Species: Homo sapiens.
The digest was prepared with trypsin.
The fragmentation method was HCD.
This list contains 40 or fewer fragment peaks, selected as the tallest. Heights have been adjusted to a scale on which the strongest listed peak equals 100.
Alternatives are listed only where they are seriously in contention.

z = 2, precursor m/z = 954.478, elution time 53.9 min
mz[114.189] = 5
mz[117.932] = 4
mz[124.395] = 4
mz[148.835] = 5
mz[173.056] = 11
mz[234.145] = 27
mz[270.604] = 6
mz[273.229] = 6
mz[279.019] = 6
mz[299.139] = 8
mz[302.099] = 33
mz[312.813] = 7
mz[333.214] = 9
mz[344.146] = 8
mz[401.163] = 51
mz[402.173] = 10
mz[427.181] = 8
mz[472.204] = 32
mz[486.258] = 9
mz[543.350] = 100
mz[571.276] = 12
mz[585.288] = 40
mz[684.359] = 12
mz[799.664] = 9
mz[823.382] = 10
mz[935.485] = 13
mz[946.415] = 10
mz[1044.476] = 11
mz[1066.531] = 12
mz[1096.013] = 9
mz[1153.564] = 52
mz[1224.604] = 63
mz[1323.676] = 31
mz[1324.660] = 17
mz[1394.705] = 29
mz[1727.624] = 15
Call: GDEVIAVASMNYDPIVSK
Posterior probability: 99%
Modifications: none | Monoisotopic mass: 1906.9346 Da | Protein match: Apoptosis-inducing factor 3 (AIFM3, Q96NN9) | Residues the ladder does not order: G1-D2, N11-D13, P14-I15, S17-K18
Peak assignments:
| m/z | ion |
|---|---|
| 173.056 | b2 |
| 234.145 | y2 |
| 302.099 | b3 |
| 333.214 | y3 |
| 344.146 | internal-DEV |
| 401.163 | b4 |
| 543.350 | y5 |
| 585.288 | b6 |
| 684.359 | b7 |
| 935.485 | y8 |
| 1066.531 | y9 |
| 1153.564 | y10 |
| 1224.604 | y11 |
| 1323.676 | y12 |
| 1394.705 | y13 |